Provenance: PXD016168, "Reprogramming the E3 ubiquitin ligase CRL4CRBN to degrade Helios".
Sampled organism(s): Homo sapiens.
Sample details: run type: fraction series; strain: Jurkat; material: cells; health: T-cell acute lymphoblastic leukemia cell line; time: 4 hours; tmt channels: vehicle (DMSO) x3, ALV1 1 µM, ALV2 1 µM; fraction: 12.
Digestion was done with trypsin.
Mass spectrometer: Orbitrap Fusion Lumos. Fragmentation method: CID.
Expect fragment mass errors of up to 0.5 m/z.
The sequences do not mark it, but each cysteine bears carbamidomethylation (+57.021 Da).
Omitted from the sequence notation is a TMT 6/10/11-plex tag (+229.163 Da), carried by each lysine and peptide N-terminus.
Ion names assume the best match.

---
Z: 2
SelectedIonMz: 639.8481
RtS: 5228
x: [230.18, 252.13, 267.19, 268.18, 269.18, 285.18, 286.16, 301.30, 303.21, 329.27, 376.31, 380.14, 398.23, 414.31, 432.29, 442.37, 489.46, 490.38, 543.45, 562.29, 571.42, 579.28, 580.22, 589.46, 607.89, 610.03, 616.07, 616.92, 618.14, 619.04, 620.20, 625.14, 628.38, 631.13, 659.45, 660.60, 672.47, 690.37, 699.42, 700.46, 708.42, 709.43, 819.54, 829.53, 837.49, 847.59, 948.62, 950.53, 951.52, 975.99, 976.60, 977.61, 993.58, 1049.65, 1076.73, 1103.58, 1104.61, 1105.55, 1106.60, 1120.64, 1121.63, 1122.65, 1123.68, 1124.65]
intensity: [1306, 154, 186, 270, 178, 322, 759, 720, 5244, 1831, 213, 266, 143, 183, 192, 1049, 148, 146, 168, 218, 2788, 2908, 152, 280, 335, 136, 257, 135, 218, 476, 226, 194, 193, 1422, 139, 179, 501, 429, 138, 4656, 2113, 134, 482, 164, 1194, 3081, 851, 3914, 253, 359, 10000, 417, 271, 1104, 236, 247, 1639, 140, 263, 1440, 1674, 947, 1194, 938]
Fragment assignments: y2 303.21, y3 432.29, y4 579.28, y5 708.42, y6 837.49, y7 950.53, b1 329.27, b2 442.37, b3 571.42, b4 700.46, b5 847.59, b6 976.60, b7 1104.61, y2-H2O 285.18, y2-NH3 286.16, y4-NH3 562.29, y5-H2O 690.37, b5-H2O 829.53, a1 301.30, a4 672.47, a6 948.62, precursor-H2O^2 631.13, y4 iso1 580.22, y5 iso1 709.43, y7 iso1 951.52, b6 iso1 977.61, b7 iso1 1105.55
Best candidate: VLEEFEQR (prob. 0.99)
Modified residues: only the fixed ones
Error: -0.2 ppm
Share of listed intensity explained: 75%
Bonds covered: 7 of 7
Neutral mass: 1277.682 Da
Stretches of unproven order: none